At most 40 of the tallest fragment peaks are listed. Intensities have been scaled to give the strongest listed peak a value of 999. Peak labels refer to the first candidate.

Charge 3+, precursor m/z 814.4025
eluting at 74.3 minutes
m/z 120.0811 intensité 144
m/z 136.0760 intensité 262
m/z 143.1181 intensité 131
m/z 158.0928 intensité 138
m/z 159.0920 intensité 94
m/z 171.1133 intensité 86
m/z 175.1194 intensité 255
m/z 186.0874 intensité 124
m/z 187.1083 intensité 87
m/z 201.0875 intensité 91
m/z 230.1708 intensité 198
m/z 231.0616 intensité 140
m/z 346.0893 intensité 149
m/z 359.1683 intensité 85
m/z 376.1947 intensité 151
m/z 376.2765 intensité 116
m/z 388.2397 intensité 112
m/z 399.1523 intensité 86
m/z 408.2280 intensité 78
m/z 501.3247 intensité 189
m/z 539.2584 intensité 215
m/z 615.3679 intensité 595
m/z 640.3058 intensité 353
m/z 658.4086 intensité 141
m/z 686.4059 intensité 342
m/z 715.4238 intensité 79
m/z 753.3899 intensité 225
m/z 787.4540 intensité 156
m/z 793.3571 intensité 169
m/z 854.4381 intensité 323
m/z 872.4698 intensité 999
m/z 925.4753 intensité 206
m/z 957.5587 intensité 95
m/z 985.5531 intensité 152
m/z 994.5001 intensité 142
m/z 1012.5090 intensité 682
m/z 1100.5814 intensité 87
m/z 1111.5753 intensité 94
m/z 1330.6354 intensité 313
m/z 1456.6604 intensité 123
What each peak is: 175.1194 [y_1] | 376.1947 [y_4] | 539.2584 [y_5] | 640.3058 [y_6] | 753.3899 [y_7] | 854.4381 [y_8] | 925.4753 [y_9] | 1012.5090 [y_10] | 1111.5753 [y_11] | 1456.6604 [y_14] | 388.2397 [b_2] | 501.3247 [b_3] | 615.3679 [b_4] | 686.4059 [b_5] | 872.4698 [b_7] | 985.5531 [b_8] | 1100.5814 [b_9] | 1330.6354 [b_11] | 158.0928 [y_1-NH3] | 359.1683 [y_4-NH3] | 994.5001 [y_10-H2O] | 658.4086 [a_5] | 957.5587 [a_8] | 143.1181 [int(GI-CO)] | 171.1133 [int(GI)] | 186.0874 [int(NA)] | 187.1083 [int(VS)] | 201.0875 [int(AE)] | 231.0616 [int(DD)] | 346.0893 [int(DDD)] | 136.0760 [imm. Y] | 230.1708 [cleaved tag]
Candidate: [TMT6plex]-GTLNAEGIDDDVSATLTYSGGR
Probability correct: 99%
Modifications: a TMT 6/10/11-plex tag on the N-terminus
Calculated mass: 2440.1921 Da
Cleavages seen: 16 of 21
Precursor neutral mass: 2440.186 Da

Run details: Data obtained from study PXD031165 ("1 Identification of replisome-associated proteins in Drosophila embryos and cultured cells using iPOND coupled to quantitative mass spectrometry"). Derived from Drosophila melanogaster. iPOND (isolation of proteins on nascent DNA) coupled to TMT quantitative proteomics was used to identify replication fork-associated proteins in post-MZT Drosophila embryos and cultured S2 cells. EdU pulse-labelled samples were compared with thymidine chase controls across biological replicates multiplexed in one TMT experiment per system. Conditions of this sample: extract: iPOND streptavidin pull-down of EdU-labelled nascent chromatin; multiplexed conditions: EdU pulse and thymidine chase replicates. Proteins were cut into peptides with trypsin. Fragment ions were generated by HCD.